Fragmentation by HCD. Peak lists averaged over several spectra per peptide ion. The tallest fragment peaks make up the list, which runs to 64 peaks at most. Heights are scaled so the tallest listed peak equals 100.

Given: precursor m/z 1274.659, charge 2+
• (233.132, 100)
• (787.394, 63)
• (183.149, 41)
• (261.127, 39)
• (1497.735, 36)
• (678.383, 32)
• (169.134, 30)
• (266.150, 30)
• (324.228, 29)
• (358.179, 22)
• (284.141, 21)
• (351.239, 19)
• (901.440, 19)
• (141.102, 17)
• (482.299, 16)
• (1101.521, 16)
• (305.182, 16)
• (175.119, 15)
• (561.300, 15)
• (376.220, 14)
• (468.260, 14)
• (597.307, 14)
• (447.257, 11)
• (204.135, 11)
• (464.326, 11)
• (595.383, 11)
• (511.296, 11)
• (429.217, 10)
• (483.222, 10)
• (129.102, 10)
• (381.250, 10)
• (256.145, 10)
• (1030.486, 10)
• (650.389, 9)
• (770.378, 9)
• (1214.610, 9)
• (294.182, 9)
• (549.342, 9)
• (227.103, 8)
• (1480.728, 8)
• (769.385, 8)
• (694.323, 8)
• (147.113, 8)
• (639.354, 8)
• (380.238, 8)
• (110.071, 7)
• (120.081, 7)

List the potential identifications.
M[+15.9949]IPAPLLGEIPWLAENPENAATGK (firm)

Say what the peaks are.
129.102 y1-H2O, 147.113 y1, 204.135 y2, 227.103 int. PE, 233.132 a2, 256.145 int. PW-CO, 261.127 b2, 266.150 int. PAP, 284.141 int. PW, 294.182 b3-CH4SO, 305.182 y3, 324.228 int. PLL, 358.179 b3, 376.220 y4, 381.250 int. PLLG, 429.217 b4, 447.257 y5, 468.260 int. PWLA, 483.222 int. PENAA, 549.342 int. PAPLLG, 561.300 y6, 597.307 int. PWLAE, 639.354 b6, 769.385 y8-H2O, 787.394 y8, 901.440 y9, 1030.486 y10, 1101.521 y11, 1214.610 y12, 1497.735 y14

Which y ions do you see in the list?
y1, y2, y3, y4, y5, y6, y8, y9, y10, y11, y12 and y14.

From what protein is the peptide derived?
ATP-dependent dethiobiotin synthetase BioD 1 (bioD1, P13000), residues 195 to 218.

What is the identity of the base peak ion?
m/z 233.132 represents a2, namely the first 2 residues (MI), charge 1+, minus CO.

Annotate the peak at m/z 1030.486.
It is y10 at m/z 1030.486: the last 10 residues (ENPENAATGK), charge 1+.